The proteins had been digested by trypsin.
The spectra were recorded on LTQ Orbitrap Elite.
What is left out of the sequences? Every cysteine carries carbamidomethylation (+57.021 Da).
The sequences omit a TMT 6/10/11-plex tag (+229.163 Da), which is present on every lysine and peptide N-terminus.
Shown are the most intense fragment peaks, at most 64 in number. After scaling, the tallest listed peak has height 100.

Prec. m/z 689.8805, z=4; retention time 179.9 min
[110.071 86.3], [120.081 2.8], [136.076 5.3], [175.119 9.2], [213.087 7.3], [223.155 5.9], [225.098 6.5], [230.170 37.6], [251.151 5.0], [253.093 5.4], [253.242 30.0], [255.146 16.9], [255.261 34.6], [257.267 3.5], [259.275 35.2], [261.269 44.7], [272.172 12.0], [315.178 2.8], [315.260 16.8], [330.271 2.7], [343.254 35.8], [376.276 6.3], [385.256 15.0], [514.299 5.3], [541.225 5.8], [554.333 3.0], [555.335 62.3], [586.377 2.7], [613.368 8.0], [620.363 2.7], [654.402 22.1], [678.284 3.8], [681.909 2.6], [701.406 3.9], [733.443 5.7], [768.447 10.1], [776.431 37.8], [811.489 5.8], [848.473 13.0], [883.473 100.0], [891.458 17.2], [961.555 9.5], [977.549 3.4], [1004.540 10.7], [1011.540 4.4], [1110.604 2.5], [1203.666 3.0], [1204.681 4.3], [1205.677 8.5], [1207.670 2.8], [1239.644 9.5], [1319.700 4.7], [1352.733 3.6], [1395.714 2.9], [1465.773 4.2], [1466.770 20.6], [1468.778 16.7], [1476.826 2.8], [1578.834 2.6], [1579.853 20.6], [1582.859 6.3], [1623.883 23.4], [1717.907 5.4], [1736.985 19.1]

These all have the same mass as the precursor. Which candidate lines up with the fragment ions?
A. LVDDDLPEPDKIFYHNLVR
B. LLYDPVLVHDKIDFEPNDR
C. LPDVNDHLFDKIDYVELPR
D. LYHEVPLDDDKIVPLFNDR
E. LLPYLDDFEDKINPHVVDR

(C)

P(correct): 0.99
Assigned peaks: 110.071: imm H | 120.081: imm F | 136.076: imm Y | 175.119: y1 | 213.087: internal-PD | 223.155: internal-HL-CO | 225.098: internal-DH-CO | 230.170: cleaved tag | 251.151: internal-HL | 253.093: internal-DH | 255.146: y2-NH3 | 272.172: y2 | 315.260: a1 | 343.254: b1 | 385.256: y3 | 514.299: y4 | 541.225: internal-PDVND | 555.335: b3 | 586.377: internal-DKI | 613.368: y5 | 620.363: internal-FDK | 654.402: b4 | 678.284: internal-PDVNDH | 701.406: internal-DKID | 733.443: internal-LFDK | 768.447: b5 | 776.431: y6 | 883.473: b6 | 891.458: y7 | 1004.540: y8 | 1395.714: b10 | 1476.826: y10 | 1623.883: y11 | 1736.985: y12